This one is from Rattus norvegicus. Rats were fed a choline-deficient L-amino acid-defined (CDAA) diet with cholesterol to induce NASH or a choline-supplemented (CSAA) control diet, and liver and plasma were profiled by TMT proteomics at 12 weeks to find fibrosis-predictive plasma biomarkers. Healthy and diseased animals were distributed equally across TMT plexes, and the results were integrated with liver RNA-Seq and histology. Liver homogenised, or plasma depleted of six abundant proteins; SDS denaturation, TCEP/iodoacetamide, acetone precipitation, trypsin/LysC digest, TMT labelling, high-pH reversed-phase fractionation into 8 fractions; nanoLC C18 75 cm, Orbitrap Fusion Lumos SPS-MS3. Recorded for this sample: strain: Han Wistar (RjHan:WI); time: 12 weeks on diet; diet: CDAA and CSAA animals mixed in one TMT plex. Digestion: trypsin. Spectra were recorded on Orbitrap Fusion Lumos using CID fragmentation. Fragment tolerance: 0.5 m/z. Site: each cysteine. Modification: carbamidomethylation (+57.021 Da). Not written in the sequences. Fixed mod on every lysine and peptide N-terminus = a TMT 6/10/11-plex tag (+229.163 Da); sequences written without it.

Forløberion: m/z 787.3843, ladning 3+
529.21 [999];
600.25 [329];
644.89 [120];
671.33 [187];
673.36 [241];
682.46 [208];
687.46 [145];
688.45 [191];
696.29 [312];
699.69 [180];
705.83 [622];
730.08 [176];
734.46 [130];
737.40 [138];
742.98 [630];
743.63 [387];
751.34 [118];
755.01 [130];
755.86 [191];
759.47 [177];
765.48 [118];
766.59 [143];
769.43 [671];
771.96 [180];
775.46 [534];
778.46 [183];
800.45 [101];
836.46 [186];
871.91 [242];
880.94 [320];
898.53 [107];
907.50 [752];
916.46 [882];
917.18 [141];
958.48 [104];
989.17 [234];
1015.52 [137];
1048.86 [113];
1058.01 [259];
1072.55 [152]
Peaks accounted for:
ion	m/z
y5	529.21
y6 +A	600.25
y7 +A	671.33
y8 +E	800.45
y10 +GT	958.48
y11 +G	1015.52
y14^2 +N(deam)GT	644.89
b4	682.46
b5 +S	769.43
b8 +SSE	1072.55
b11^2 +N(deam)GT	673.36
b16^2	880.94
b17^2 +A	916.46
b20^2 +PAD	1058.01
b14-H2O^2	771.96
b15-H2O^2	836.46
b16-H2O^2	871.91
b17-H2O^2	907.50
Proposed peptide: EPLLSSSEN(deam)GTGGTEAAPADAR, 0.85; or none of these, 0.15
Modifications: deamidation on N9; Share of listed intensity explained: 54%; Bond coverage: 10 of 21; Observed mass: 2359.131 Da